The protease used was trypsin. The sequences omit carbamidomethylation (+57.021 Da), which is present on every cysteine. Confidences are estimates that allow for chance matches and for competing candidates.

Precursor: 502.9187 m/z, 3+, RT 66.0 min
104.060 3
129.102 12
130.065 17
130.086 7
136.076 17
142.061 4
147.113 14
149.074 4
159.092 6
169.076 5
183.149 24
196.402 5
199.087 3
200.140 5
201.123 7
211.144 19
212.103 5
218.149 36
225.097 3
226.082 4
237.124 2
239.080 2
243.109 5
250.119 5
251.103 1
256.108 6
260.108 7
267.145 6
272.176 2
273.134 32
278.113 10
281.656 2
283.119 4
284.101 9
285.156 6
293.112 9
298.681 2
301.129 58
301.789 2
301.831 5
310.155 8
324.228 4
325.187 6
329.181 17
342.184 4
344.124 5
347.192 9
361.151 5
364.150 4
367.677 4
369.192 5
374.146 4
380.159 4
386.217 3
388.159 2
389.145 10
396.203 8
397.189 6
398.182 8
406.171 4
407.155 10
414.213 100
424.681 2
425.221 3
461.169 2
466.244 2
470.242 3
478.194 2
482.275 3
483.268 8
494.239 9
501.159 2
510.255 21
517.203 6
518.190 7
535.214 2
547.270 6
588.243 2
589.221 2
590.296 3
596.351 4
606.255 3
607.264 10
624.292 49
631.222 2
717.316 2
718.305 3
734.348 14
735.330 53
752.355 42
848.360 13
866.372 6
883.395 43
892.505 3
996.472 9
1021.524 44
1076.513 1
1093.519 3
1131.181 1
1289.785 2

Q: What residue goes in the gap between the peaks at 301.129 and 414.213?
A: With a residue mass of 113.084, leucine or isoleucine (L/I) matches the gap of 113.084.

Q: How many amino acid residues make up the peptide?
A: A total of 12 residues.

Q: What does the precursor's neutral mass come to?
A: Using (m/z − 1.00728) × 3, the mass is 1505.734 Da.

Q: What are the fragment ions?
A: 147.113 = y1 | 218.149 = y2 | 347.192 = y3 | 510.255 = y4 | 624.292 = y5 | 752.355 = y6 | 883.395 = y7 | 996.472 = y8 | 547.270 = y9 2+ | 301.129 = b2 | 414.213 = b3 | 129.102 = y1-H2O | 130.086 = y1-NH3 | 200.140 = y2-H2O | 201.123 = y2-NH3 | 329.181 = y3-H2O | 734.348 = y6-H2O | 735.330 = y6-NH3 | 367.677 = y6-H2O 2+ | 866.372 = y7-NH3 | 1076.513 = y9-NH3 | 283.119 = b2-H2O | 284.101 = b2-NH3 | 396.203 = b3-H2O | 397.189 = b3-NH3 | 494.239 = b4-NH3 | 273.134 = a2 | 386.217 = a3 | 183.149 = int LP-CO | 211.144 = int LP | 243.109 = int QN | 250.119 = int NY-CO | 260.108 = int MQ | 278.113 = int NY | 293.112 = int YE | 324.228 = int LPI | 342.184 = int PIM | 364.150 = int YEA | 374.146 = int MQN | 389.145 = int NYE-H2O | 406.171 = int QNY | 407.155 = int NYE | 470.242 = int PIMQ | 478.194 = int NYEA | 535.214 = int QNYE | 136.076 = Imm-Y | 159.092 = Imm-W

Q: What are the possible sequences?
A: NWLPIMQNYEAK
Reliability: firm, 99%

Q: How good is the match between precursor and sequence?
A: Theoretical m/z 502.9185; mass error +0.4 ppm.

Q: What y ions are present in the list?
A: y1, y2, y3, y4, y5, y6, y7, y8 and y9.